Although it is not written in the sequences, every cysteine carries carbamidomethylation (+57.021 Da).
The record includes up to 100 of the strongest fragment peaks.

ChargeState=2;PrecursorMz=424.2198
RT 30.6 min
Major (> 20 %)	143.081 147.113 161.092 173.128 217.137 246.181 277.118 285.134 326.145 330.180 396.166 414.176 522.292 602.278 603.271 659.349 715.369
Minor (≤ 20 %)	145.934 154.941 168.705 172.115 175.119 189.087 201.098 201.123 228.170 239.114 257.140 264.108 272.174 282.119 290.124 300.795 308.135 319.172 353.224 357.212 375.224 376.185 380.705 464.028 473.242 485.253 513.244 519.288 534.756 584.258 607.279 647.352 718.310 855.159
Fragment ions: 147.11 y1+, 246.18 y2+, 375.22 y3+, 522.29 y4+, 659.35 y5+, 330.18 y5++, 380.71 y6++, 189.09 b2+, 326.15 b3+, 228.17 y2-H2O+, 357.21 y3-H2O+, 308.14 b3-H2O+, 161.09 a2+, 376.19 internal FEV, 396.17 internal HFE-H2O, 414.18 internal HFE, 513.24 internal HFEV
Assignment: STHFEVK - confident
Modifications: none | Molecular formula: C38H58N10O12 | Mass error: +1.7 ppm | Intensity explained: 48% | Bond coverage: 6 of 6 | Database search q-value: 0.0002 | Measured neutral mass: 846.425 Da | Residues whose order the peaks leave open: none

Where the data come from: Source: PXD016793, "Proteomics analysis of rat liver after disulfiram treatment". The sample material stems from Rattus norvegicus. Conditions of this sample: strain: Sprague-Dawley; material: liver; treatment: disulfiram; dose: 100 mg/kg body weight; medium: standard diet; time: 12 weeks. Cleavage enzyme: trypsin. Recorded with HCD fragmentation (instrument: Q Exactive).